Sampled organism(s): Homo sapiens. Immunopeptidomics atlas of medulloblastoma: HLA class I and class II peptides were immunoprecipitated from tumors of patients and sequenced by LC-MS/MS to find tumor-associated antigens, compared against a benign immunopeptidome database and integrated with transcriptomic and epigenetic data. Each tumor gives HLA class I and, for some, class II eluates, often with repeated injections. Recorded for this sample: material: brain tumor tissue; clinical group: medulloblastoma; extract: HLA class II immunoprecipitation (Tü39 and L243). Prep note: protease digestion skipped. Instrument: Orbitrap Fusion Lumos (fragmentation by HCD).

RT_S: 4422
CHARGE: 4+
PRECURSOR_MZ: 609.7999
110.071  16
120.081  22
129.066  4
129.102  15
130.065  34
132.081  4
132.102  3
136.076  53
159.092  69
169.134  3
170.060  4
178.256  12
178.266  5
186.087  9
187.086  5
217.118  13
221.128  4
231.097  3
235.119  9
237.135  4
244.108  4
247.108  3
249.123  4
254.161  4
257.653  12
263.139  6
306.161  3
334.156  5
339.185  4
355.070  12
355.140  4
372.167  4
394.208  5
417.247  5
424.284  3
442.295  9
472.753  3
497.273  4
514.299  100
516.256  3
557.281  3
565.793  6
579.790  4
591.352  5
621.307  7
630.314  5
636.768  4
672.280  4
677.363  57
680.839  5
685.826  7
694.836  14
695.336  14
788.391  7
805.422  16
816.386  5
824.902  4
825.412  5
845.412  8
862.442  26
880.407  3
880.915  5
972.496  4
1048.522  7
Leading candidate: HPEKGYLFWTEWGQYPRIE (prob. 0.99)
PTMs: none
Formula: C117H158N28O30
Precursor mass error: +0.3 ppm
Intensity explained: 73%
Bonds covered: 10 of 18
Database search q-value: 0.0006
From protein: Prolow-density lipoprotein receptor-related protein 1 (LRP1, Q07954)
Position in protein: 2016-2034
Observed mass: 2435.170 Da
Interpreted peaks: 110.071 imm(H), 120.081 imm(F), 136.076 imm(Y), 159.092 imm(W), 186.087 int. GQ, 231.097 int. TE, 235.119 b2, 244.108 int. WG, 254.161 int. PR, 257.653 y4 2+, 306.161 int. FW-CO, 334.156 int. FW, 339.185 y5 2+, 372.167 int. WGQ, 394.208 y6-H2O 2+, 417.247 y3, 497.273 y4-NH3, 514.299 y4, 516.256 y8-NH3 2+, 579.790 b9 2+, 621.307 b10-H2O 2+, 630.314 b10 2+, 677.363 y5, 685.826 b11-H2O 2+, 694.836 b11 2+, 695.336 b11 2+ isotope, 788.391 y6-NH3, 805.422 y6, 816.386 b13 2+, 845.412 y7-NH3, 862.442 y7, 880.407 b14 2+, 880.915 b14 2+ isotope, 972.496 b8, 1048.522 y8